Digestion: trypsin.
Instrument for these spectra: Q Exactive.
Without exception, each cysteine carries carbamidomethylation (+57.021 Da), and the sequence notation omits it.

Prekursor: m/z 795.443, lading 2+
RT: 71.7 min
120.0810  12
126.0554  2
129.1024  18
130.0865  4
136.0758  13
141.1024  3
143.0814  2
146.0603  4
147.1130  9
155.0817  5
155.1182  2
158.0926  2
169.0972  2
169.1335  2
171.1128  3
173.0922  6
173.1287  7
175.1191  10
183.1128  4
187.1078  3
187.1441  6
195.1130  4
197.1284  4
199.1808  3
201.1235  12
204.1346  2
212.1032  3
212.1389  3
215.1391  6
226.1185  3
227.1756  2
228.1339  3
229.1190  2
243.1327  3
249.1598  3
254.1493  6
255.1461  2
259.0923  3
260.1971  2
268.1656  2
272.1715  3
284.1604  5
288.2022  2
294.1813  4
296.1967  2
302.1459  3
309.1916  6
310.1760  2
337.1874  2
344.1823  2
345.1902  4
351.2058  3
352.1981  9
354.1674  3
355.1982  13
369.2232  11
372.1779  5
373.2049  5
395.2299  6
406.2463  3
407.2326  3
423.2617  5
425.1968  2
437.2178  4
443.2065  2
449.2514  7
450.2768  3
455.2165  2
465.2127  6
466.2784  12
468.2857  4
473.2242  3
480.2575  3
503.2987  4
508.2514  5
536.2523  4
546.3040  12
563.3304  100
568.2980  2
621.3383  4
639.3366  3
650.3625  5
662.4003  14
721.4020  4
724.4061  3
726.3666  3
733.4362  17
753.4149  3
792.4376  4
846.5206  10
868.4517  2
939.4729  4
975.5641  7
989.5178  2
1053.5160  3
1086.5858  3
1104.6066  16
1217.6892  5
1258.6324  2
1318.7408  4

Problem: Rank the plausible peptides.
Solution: ATVTIEELAVPPPPR
Conf.: 0.90
Close rivals: none found

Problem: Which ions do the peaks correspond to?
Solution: 155.0817 [b2-H2O], 158.0926 [y1-NH3], 169.1335 [int VP-CO], 171.1128 [int AV], 173.0922 [b2], 173.1287 [int TV-CO], 175.1191 [y1], 183.1128 [int TV-H2O], 187.1441 [int TI-CO], 195.1130 [int PP], 197.1284 [int VP], 201.1235 [int TV], 215.1391 [int TI], 243.1327 [int IE], 254.1493 [b3-H2O], 255.1461 [y2-NH3], 259.0923 [int EE], 268.1656 [int AVP], 272.1715 [y2], 294.1813 [int VPP], 344.1823 [int TIE], 352.1981 [y3-NH3], 354.1674 [int IEE-H2O], 355.1982 [b4-H2O], 369.2232 [y3], 372.1779 [int IEE], 373.2049 [b4], 449.2514 [y4-NH3], 466.2784 [y4], 468.2857 [b5-H2O], 473.2242 [int TIEE], 546.3040 [y5-NH3], 563.3304 [y5], 662.4003 [y6], 726.3666 [b7-H2O], 733.4362 [y7], 846.5206 [y8], 975.5641 [y9], 1086.5858 [y10-H2O], 1104.6066 [y10], 1217.6892 [y11]

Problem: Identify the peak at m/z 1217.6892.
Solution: The ion y11 gives the peak at m/z 1217.6892; it corresponds to the last 11 residues (IEELAVPPPPR), charge 1+.